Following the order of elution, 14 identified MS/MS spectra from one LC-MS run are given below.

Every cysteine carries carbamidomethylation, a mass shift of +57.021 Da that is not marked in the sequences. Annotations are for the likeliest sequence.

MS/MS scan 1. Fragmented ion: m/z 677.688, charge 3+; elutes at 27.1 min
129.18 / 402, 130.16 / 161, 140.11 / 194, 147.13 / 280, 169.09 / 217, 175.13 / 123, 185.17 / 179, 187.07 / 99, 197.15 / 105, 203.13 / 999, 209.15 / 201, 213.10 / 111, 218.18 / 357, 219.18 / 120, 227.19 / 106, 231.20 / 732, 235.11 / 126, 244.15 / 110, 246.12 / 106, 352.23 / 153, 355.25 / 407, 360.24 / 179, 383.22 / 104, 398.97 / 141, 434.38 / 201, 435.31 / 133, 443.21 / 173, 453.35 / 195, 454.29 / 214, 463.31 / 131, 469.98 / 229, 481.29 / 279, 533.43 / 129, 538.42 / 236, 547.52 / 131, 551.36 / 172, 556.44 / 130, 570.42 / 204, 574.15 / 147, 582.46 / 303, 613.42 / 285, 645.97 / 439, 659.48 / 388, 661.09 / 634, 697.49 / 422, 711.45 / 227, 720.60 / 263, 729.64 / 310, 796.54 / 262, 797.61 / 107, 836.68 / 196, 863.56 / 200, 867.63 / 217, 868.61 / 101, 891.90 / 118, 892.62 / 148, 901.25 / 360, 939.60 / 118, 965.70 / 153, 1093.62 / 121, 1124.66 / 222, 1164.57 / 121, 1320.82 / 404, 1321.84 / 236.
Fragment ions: y1 (147.13); y2 (218.18); y3 (355.25); y5 (582.46); y6 (697.49); y7 (796.54); y7 2+ (398.97); y8 (867.63); y8 2+ (434.38); y9 2+ (469.98); y11 (1124.66); y13 (1320.82); y13 2+ (661.09); y14 2+ (729.64); y16 2+ (836.68); y17 2+ (901.25); y18 2+ (965.70); b2 (231.20); b3 (360.24); b6 (711.45); b10 (1093.62); b10 2+ (547.52); b11 (1164.57); y1-H2O (129.18); y14-H2O 2+ (720.60); b2-H2O (213.10); b4-H2O (443.21); b5-H2O (556.44); b10-H2O 2+ (538.42); a2 (203.13); y4 or b8 2+ (454.29); y7 M+1 (797.61); y8 M+1 (868.61); y13 M+1 (1321.84)
Likeliest peptide: TEETLHPVGEAAVDKVHAK
Reliability: almost certain, 99%

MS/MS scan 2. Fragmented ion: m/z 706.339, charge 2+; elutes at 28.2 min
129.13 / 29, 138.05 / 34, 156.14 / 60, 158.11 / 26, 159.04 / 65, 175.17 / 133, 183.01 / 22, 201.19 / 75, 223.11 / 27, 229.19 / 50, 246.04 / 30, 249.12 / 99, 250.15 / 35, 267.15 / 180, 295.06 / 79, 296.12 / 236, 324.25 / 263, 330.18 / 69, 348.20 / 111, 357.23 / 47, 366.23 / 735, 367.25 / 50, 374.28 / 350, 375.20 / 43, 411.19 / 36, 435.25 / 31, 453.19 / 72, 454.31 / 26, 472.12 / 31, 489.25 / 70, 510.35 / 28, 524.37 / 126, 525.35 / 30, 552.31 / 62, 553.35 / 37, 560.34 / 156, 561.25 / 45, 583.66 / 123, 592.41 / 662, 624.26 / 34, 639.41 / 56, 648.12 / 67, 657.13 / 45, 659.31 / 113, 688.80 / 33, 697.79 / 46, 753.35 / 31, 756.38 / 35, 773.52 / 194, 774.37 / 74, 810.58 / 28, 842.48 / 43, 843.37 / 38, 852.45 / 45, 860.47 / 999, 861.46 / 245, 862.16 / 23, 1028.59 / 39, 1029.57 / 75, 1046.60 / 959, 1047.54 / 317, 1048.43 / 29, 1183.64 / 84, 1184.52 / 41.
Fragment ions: y1 (175.17); y3 (374.28); y4 (489.25); y5 (560.34); y6 (659.31); y6 2+ (330.18); y7 (773.52); y8 (860.47); y9 (1046.60); y10 (1183.64); y10 2+ (592.41); b3 (366.23); b4 (552.31); b5 (639.41); b6 (753.35); b7 (852.45); y1-NH3 (158.11); y3-NH3 (357.23); y7-NH3 (756.38); y8-H2O (842.48); y9-H2O (1028.59); y9-NH3 (1029.57); b3-H2O (348.20); a2 (201.19); b3 M+1 (367.25); y3 M+1 (375.20); y5 M+1 (561.25); y7 M+1 (774.37); y8 M+1 (861.46); y9 M+1 (1047.54); y10 M+1 (1184.52)
Likeliest peptide: VEHWSNVADQAR
Reliability: almost certain, 99%

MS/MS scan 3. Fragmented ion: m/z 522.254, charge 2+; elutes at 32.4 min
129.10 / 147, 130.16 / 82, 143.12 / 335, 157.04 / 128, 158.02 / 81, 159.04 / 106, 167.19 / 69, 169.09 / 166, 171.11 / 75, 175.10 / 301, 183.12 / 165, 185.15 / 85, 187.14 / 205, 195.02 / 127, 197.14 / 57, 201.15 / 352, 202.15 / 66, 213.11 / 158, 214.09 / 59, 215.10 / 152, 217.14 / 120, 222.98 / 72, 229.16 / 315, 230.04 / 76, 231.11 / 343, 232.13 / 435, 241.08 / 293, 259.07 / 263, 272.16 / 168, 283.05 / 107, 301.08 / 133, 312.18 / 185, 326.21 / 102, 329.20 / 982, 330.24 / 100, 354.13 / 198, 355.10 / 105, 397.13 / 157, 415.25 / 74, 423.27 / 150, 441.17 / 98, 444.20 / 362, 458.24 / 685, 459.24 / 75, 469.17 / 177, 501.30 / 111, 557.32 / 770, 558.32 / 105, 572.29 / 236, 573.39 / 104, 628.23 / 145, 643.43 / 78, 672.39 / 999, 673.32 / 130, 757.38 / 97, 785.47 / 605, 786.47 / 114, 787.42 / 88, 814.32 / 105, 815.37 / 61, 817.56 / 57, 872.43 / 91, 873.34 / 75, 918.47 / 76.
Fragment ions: y1 (175.10); y2 (272.16); y3 (329.20); y4 (458.24); y5 (557.32); y6 (672.39); y7 (785.47); b2 (259.07); y1-H2O (157.04); y3-NH3 (312.18); y4-NH3 (441.17); b2-H2O (241.08); b3-H2O (354.13); b4-H2O (469.17); a2 (231.11); y5 M+1 (558.32); y6 M+1 (673.32); y7 M+1 (786.47)
Likeliest peptide: EELDVEGPR
Reliability: almost certain, 99%

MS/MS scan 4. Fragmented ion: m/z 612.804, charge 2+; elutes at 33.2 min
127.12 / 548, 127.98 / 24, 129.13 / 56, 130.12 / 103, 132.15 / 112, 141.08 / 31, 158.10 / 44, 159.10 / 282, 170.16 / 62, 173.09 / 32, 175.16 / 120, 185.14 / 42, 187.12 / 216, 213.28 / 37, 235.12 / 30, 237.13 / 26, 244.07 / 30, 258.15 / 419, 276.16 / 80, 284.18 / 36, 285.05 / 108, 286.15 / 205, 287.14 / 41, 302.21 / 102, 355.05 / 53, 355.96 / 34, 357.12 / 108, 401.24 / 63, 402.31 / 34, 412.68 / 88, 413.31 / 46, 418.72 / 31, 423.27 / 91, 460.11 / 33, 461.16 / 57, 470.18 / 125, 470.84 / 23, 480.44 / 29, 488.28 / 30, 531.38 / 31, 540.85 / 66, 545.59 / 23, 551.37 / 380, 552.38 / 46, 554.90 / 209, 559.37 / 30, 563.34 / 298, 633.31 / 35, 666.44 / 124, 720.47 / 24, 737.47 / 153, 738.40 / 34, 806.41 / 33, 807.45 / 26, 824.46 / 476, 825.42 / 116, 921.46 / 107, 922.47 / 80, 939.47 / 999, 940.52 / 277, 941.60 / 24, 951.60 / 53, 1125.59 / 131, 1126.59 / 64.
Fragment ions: y1 (175.16); y2 (276.16); y3 (423.27); y4 (551.37); y5 (666.44); y6 (737.47); y7 (824.46); y7 2+ (412.68); y8 (939.47); y9 (1125.59); y9 2+ (563.34); b2 (286.15); b3 (401.24); b4 (488.28); b5 (559.37); y1-NH3 (158.10); y6-NH3 (720.47); y7-H2O (806.41); a2 (258.15); a5 (531.38); b4-H2O or y8 2+ (470.18); y8-H2O or a8 (921.46); imm W (159.10); y4 M+1 (552.38); y6 M+1 (738.40); y7 M+1 (825.42); y8 M+1 (940.52); y9 M+1 (1126.59)
Likeliest peptide: VWDSADKFTR
Reliability: almost certain, 99%

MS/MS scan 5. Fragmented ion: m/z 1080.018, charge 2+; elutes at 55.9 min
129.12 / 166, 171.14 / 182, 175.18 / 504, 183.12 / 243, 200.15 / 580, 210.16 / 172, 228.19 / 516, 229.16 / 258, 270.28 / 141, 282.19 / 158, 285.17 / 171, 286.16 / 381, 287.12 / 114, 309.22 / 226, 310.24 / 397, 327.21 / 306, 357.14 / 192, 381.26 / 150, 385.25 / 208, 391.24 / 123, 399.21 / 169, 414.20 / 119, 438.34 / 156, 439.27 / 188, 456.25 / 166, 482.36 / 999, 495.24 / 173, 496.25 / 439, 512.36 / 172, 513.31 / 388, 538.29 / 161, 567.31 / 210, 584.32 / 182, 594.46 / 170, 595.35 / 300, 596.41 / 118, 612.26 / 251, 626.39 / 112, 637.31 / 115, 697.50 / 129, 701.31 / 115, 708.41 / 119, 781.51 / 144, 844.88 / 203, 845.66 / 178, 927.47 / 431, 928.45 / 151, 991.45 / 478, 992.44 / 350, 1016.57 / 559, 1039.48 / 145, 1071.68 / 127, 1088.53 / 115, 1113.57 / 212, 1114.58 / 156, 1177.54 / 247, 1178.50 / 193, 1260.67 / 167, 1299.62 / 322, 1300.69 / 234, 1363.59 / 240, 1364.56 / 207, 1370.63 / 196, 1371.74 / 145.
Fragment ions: y1 (175.18); y3 (391.24); y4 (538.29); y5 (637.31); y8 (991.45); y10 (1177.54); y12 (1363.59); b2 (228.19); b3 (327.21); b4 (456.25); b5 (513.31); b6 (612.26); b11 (1039.48); b2-H2O (210.16); b3-H2O (309.22); b3-NH3 (310.24); b4-H2O (438.34); b4-NH3 (439.27); b5-H2O (495.24); b5-NH3 (496.25); b6-NH3 (595.35); b7-NH3 (708.41); a2 (200.15); a6 (584.32); a7 (697.50); b6-NH3 M+1 (596.41); y8 M+1 (992.44); y10 M+1 (1178.50); y12 M+1 (1364.56)
Likeliest peptide: QVVEGVLAGEGEPEQVM[Oxidation]TDR
Reliability: almost certain, 99%

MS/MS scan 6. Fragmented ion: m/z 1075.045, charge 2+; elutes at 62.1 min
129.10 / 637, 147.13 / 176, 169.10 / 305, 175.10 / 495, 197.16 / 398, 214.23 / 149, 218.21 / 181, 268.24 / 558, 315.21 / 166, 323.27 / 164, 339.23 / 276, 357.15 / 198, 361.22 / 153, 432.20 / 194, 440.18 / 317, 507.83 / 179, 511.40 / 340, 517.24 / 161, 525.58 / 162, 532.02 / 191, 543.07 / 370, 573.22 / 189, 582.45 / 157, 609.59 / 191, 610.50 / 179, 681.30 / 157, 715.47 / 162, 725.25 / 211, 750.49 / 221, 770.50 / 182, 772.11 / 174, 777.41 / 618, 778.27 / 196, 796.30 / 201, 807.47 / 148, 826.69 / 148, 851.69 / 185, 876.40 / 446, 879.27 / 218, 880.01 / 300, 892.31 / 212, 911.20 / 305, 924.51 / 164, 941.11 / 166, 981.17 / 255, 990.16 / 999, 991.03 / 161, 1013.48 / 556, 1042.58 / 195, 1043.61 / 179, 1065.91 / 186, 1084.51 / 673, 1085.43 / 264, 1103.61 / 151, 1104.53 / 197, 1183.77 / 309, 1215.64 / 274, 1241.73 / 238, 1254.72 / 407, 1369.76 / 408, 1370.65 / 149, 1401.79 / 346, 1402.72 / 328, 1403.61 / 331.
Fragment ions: y1 (175.10); y7 (777.41); y8 (876.40); y9 (1013.48); y10 (1084.51); y11 (1183.77); y12 (1254.72); y13 (1369.76); y15 2+ (770.50); y18 2+ (892.31); y20 2+ (990.16); b3 (268.24); b8 (681.30); a4 (339.23); a7 (582.45); y7 M+1 (778.27); y10 M+1 (1085.43); y13 M+1 (1370.65)
Likeliest peptide: AVPVAGDAVDAVAHVSCGQVAR
Reliability: almost certain, 99%

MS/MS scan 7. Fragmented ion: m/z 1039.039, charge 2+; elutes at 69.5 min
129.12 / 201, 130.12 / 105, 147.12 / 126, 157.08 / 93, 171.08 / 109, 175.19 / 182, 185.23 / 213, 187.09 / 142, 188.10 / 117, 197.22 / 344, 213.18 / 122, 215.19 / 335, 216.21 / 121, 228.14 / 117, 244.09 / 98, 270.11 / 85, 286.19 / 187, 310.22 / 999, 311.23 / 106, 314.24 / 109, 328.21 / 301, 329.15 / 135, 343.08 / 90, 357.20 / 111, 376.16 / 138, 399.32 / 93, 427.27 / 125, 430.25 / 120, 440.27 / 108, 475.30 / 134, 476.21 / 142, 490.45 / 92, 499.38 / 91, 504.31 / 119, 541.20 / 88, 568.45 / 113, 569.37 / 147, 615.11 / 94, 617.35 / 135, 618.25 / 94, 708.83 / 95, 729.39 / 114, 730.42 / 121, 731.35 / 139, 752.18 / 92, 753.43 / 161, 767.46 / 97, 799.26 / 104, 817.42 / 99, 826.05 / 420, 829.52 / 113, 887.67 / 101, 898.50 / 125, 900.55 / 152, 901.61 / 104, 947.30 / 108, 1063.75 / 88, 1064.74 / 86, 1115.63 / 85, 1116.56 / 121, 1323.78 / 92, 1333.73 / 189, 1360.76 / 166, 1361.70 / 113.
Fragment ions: y1 (147.12); y4 (475.30); y6 (753.43); y12 (1323.78); y15 2+ (826.05); b2 (215.19); b3 (328.21); b4 (427.27); y1-H2O (129.12); b2-H2O (197.22); b3-H2O (310.22); a2 (187.09); a4 (399.32)
Likeliest peptide: ITIVPDDGGEEVVYDKLSK
Reliability: highly likely, 90%

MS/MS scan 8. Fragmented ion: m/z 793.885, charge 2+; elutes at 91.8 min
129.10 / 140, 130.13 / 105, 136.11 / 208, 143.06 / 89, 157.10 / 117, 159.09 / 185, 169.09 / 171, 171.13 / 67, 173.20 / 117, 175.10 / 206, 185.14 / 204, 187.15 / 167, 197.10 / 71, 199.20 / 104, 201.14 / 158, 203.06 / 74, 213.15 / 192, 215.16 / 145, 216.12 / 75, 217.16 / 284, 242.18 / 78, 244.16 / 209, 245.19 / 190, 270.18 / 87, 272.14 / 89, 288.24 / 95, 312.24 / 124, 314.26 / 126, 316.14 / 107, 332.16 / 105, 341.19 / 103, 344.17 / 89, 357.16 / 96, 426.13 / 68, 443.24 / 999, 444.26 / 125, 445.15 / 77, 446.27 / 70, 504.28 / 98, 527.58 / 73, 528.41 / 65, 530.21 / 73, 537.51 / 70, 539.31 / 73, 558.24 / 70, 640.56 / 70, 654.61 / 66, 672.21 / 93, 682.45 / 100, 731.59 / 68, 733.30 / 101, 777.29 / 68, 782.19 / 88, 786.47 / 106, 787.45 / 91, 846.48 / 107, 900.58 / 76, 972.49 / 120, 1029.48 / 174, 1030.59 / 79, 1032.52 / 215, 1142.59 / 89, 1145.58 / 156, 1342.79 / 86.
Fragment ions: y1 (175.10); y4 (443.24); y7 (786.47); y8 (972.49); y10 (1142.59); y12 (1342.79); b3 (316.14); y1-H2O (157.10); y2-NH3 (272.14); y4-NH3 (426.13); a2 (217.16); a3 (288.24); a5 (530.21); y9 or b9 (1029.48); imm W (159.09); y4 M+1 (444.26)
Likeliest peptide: LMAELGWLDDPGNR
Reliability: almost certain, 99%

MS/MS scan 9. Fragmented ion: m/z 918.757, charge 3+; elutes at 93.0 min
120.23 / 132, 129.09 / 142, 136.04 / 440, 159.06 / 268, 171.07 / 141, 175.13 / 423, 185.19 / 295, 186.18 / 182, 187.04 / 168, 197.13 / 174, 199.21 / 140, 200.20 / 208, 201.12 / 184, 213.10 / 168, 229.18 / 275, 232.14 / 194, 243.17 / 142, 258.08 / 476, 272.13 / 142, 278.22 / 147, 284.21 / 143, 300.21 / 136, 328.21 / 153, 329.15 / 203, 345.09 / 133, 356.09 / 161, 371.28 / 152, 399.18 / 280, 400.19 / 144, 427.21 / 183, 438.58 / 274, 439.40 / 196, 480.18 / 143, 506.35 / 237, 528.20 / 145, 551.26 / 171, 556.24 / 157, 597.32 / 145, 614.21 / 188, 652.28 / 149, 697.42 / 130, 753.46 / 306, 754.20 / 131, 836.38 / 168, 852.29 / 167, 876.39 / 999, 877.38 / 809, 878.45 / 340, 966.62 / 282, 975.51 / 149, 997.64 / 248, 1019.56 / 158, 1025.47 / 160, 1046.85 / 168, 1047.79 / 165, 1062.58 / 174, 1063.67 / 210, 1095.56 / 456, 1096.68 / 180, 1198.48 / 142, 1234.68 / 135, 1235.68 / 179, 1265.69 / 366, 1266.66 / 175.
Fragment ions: y1 (175.13); y4 (506.35); y8 (876.39); y9 (975.51); b3 (258.08); b4 (329.15); y2-NH3 or b5 2+ (229.18); imm W (159.06)
Likeliest peptide: ADAAQWLSEHGWQVEAVPSADEMAR
Reliability: highly likely, 90%

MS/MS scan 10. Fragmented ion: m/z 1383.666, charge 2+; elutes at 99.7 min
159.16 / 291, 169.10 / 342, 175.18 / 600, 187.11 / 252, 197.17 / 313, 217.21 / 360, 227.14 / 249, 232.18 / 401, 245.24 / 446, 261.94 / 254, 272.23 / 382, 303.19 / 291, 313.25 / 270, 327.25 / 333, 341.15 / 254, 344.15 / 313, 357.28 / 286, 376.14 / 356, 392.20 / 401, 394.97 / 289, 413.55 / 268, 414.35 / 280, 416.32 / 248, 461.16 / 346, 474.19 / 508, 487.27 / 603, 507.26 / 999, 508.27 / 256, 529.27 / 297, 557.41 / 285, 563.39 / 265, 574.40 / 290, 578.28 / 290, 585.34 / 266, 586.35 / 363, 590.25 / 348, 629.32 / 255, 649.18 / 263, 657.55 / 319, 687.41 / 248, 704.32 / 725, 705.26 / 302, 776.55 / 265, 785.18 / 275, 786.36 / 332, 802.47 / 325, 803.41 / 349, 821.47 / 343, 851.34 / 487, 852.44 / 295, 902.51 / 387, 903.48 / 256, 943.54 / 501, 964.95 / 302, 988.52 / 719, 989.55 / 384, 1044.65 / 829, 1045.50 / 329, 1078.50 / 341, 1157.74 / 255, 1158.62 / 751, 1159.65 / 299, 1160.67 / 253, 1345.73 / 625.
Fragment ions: y1 (175.18); y3 (303.19); y4 (416.32); y5 (487.27); y6 (586.35); y7 (687.41); y10 (943.54); y11 (1044.65); y12 (1157.74); y14 (1345.73); b2 (232.18); b5 (590.25); b9 (1078.50); b7-NH3 (785.18); y11 M+1 (1045.50)
Likeliest peptide: ACEDNPDYLIETSTLTGAQTVALGAR
Reliability: almost certain, 99%

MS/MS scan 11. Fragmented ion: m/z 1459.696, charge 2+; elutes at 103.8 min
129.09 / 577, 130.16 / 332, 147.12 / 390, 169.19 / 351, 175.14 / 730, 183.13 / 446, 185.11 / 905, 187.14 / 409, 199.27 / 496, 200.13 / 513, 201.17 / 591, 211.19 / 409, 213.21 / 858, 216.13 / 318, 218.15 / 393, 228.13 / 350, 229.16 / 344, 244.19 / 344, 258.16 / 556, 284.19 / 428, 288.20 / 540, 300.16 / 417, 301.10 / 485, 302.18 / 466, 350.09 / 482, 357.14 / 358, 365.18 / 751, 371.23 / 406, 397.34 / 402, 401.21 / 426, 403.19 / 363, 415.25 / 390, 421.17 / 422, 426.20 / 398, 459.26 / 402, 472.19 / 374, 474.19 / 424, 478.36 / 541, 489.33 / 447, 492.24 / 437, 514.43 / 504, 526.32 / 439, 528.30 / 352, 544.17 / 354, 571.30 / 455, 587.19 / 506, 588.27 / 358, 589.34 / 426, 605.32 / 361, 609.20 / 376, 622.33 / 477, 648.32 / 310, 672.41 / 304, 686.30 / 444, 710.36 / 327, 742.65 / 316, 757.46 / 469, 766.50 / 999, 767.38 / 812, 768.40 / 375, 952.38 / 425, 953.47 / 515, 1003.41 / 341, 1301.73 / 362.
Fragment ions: y1 (147.12); y2 (218.15); y3 (365.18); y4 (478.36); y6 (622.33); y8 (766.50); b2 (213.21); b3 (300.16)
Likeliest peptide: IVSFDAAGGWNIEEEGYQSVGSGSIFAK
Reliability: highly likely, 90%

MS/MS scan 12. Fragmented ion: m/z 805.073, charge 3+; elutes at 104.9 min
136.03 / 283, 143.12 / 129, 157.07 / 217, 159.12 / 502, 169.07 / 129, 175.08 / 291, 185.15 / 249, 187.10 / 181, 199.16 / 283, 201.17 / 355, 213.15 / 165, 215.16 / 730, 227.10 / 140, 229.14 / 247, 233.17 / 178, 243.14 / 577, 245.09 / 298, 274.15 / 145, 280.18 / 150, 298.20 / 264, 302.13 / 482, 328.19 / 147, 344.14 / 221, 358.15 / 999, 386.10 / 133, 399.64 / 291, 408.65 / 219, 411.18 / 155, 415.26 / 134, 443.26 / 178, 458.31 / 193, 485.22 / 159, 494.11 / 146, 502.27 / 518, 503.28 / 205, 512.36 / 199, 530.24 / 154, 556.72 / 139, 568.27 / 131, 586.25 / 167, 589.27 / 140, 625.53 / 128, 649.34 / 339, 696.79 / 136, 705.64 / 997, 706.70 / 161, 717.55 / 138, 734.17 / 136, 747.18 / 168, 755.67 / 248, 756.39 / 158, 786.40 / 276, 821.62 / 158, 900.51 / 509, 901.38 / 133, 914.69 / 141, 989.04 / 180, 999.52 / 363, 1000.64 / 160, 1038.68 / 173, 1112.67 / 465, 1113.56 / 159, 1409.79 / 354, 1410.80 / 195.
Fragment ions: y1 (175.08); y2 (274.15); y4 (502.27); y5 (649.34); y6 (786.40); y7 (900.51); y8 (999.52); y9 (1112.67); y12 (1409.79); y12 2+ (705.64); y13 2+ (756.39); y14 2+ (821.62); y15 2+ (914.69); b2 (243.14); b3 (358.15); b5 (586.25); y1-H2O (157.07); y4-NH3 (485.22); b5-H2O (568.27); a2 (215.16); a4 (443.26); imm W (159.12); y4 M+1 (503.28); y7 M+1 (901.38); y8 M+1 (1000.64); y9 M+1 (1113.56); y12 M+1 (1410.80)
Likeliest peptide: LEDLDWMTPTVLVNHFPMVR
Reliability: almost certain, 99%

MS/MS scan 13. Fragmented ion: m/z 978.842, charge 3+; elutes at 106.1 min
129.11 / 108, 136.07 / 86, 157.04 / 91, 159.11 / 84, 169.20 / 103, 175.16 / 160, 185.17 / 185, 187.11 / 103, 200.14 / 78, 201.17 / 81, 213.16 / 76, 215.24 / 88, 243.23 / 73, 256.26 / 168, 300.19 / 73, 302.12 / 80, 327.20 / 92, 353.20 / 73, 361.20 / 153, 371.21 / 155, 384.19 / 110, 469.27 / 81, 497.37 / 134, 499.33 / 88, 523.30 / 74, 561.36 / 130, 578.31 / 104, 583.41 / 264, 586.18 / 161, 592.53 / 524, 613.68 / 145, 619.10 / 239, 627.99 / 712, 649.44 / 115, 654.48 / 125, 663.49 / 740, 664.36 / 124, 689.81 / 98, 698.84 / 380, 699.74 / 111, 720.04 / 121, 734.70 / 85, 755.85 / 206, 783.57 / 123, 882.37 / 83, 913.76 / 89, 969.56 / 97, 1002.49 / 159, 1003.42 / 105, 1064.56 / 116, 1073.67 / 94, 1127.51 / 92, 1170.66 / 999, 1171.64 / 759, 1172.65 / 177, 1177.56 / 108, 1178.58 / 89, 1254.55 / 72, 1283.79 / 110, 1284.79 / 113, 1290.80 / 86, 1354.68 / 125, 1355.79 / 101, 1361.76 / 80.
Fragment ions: y1 (175.16); y2 (361.20); y4 (561.36); y8 (1002.49); y9 (1073.67); y10 (1170.66); y11 (1283.79); y12 (1354.68); b8 (783.57); b9 (882.37); b10 2+ (499.33); b12 2+ (592.53); b13 (1254.55); b13 2+ (627.99); b14 2+ (663.49); b15 2+ (698.84); b16 2+ (755.85); y1-H2O (157.04); b14-H2O 2+ (654.48); b15-H2O 2+ (689.81); a4 (353.20); y19 2+ or a10 (969.56); imm W (159.11); y8 M+1 (1003.42); y10 M+1 (1171.64); y12 M+1 (1355.79)
Likeliest peptide: AATHPTGFVDEGAAALAALPASQLLAEWR
Reliability: almost certain, 99%

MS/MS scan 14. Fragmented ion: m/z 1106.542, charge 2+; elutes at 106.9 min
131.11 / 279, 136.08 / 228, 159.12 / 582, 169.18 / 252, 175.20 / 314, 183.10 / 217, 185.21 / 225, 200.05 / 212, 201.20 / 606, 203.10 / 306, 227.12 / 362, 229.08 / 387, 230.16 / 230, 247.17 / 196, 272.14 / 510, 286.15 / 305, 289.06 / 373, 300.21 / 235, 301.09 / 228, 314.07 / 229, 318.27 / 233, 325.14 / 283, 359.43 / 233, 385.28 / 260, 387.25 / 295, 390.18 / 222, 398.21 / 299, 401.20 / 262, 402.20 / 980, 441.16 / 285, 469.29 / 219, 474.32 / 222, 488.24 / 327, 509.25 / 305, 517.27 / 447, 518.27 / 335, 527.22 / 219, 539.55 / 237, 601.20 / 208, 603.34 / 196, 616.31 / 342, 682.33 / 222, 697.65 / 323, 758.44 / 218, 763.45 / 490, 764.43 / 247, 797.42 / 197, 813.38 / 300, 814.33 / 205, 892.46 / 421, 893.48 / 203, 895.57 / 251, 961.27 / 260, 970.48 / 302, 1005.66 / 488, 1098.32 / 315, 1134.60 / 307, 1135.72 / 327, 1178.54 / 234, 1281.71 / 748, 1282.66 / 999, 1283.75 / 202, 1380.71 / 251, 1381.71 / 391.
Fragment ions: y1 (175.20); y3 (289.06); y4 (402.20); y5 (517.27); y6 (616.31); y7 (763.45); y8 (892.46); y9 (1005.66); y10 (1134.60); y11 (1281.71); y12 (1380.71); b2 (159.12); b3 (272.14); b4 (387.25); b5 (474.32); b6 (603.34); y4-NH3 (385.28); a2 (131.11); y7 M+1 (764.43); y8 M+1 (893.48)
Likeliest peptide: SALDSETQVFELEFVDLGGR
Reliability: almost certain, 99%

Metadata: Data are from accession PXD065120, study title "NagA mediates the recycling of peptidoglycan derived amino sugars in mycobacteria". organism=Mycolicibacterium smegmatis. Proteolysis: trypsin. What were the spectra measured on? Orbitrap Fusion. Expect fragment mass errors of up to 0.5 m/z.